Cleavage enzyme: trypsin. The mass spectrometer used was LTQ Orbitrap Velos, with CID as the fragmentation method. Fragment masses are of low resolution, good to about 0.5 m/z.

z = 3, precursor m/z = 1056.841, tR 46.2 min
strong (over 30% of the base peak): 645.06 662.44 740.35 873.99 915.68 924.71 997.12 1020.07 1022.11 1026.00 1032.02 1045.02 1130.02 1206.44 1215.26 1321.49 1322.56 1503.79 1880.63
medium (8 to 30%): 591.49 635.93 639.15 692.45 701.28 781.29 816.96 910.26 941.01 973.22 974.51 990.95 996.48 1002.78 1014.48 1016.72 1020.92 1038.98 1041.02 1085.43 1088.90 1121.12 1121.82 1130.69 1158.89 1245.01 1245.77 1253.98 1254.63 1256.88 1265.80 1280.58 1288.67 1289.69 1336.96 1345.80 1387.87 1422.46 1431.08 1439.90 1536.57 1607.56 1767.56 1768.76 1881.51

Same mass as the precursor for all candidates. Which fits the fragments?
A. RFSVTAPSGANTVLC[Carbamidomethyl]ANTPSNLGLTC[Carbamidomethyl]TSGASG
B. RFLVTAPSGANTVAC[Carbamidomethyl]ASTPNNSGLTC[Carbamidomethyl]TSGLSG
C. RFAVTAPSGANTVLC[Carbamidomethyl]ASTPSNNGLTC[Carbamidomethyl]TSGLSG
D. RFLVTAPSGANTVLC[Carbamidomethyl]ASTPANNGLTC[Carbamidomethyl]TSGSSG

A, namely RFSVTAPSGANTVLC[Carbamidomethyl]ANTPSNLGLTC[Carbamidomethyl]TSGASG. Matched b and y ions per candidate: 29 for A, 4 for B, 2 for C and 5 for D.

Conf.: confident
Matched peaks:
* 639.15 = y7
* 740.35 = y8
* 910.26 = y10
* 1321.49 = y14
* 1422.46 = y15
* 1536.57 = y16
* 1607.56 = y17
* 1767.56 = y18
* 1880.63 = y19
* 662.44 = b6
* 974.51 = b10
* 1288.67 = b13
* 645.06 = b13^2+
* 701.28 = b14^2+
* 781.29 = b15^2+
* 816.96 = b16^2+
* 873.99 = b17^2+
* 924.71 = b18^2+
* 973.22 = b19^2+
* 1016.72 = b20^2+
* 1130.02 = b22^2+
* 1158.89 = b23^2+
* 1215.26 = b24^2+
* 1265.80 = b25^2+
* 1345.80 = b26^2+
* 1439.90 = b28^2+
* 1503.79 = b30^2+
* 1121.12 = b22-H2O^2+
* 1289.69 = b13 13C
* 1322.56 = y14 13C
* 1768.76 = y18 13C
* 1881.51 = y19 13C